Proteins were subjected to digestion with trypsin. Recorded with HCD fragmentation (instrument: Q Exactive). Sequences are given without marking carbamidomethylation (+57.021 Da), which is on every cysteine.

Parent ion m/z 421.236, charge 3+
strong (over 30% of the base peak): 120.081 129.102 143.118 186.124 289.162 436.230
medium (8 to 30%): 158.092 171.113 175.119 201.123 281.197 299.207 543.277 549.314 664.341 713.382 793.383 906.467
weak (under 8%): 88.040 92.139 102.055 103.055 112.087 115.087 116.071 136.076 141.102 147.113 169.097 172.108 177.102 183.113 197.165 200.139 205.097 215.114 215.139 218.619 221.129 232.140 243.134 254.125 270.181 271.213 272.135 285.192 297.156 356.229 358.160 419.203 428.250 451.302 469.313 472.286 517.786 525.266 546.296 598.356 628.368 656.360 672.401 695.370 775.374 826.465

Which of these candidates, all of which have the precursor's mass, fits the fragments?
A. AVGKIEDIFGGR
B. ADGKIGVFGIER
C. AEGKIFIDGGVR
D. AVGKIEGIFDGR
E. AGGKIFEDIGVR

A

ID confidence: 0.99
Peak labels:
88.040: immonium D
102.055: immonium E
112.087: immonium R-NH3
120.081: immonium F
143.118: a2
158.092: y1-NH3
171.113: b2
175.119: y1
177.102: int FG-CO
186.124: int GK
200.139: a3
205.097: int FG
215.114: y2-NH3
215.139: int IE-CO
218.619: y4++
232.140: y2
243.134: int IE
272.135: y3-NH3
285.192: int VGK
289.162: y3
299.207: int GKI
356.229: b4
358.160: int IED
419.203: y4-NH3
428.250: int GKIE
436.230: y4
451.302: b5-H2O
469.313: b5
517.786: y9++
546.296: y10++
549.314: y5
598.356: b6
664.341: y6
695.370: b7-H2O
713.382: b7
775.374: y7-H2O
793.383: y7
826.465: b8
906.467: y8